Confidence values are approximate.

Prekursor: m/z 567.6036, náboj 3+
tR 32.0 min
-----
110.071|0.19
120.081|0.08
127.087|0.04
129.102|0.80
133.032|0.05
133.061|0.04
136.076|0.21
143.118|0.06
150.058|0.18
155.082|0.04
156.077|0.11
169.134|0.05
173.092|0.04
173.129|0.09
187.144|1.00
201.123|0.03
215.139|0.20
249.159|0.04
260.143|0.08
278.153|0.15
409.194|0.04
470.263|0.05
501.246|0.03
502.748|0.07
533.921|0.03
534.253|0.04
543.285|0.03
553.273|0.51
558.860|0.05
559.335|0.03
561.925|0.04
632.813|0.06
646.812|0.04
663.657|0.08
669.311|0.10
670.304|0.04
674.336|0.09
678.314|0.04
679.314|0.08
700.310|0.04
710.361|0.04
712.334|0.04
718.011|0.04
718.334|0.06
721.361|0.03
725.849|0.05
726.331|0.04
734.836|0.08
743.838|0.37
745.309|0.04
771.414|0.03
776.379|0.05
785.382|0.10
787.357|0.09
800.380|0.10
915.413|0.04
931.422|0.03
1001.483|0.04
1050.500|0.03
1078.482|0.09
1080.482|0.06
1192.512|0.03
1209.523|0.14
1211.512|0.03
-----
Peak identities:
y1 +M: 150.058
y2 +K: 278.153
y3 +M: 409.194
y5 +QY: 700.310
y10(2+): 679.314
y11(2+) +E: 743.838
y12(2+) +L: 800.380
y12(3+): 533.921
b2 +TL: 215.139
b8: 1001.483
b8(2+): 501.246
b10(2+) +QY: 646.812
b11(2+) +M: 712.334
b12(2+) +K: 776.379
y2-H2O: 260.143
y10-H2O(2+): 670.304
y11-H2O(2+): 734.836
a2: 187.144
precursor-NH3(3+): 561.925
internal EERK: 543.285
immonium Y: 136.076
y12(3+)+i: 534.253
Candidate: TLEERKEDQYMKM
Confidence in the match: 99%
Other possibilities: none close
Chemical formula: C71H117N19O25S2; Mass error: -1.2 ppm; Cleavages seen: 7 of 12; Organism: Homo sapiens; Observed mass: 1699.789 Da

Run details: The study's record names Escherichia coli and Homo sapiens. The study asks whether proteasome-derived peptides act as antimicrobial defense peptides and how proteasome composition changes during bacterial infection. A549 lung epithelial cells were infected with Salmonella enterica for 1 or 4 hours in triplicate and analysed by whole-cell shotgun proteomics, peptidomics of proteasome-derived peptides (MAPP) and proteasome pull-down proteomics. The sample: strain: A549; material: cells. Digestion: none; peptides measured without protease treatment. Setup: Orbitrap Exploris 480, HCD.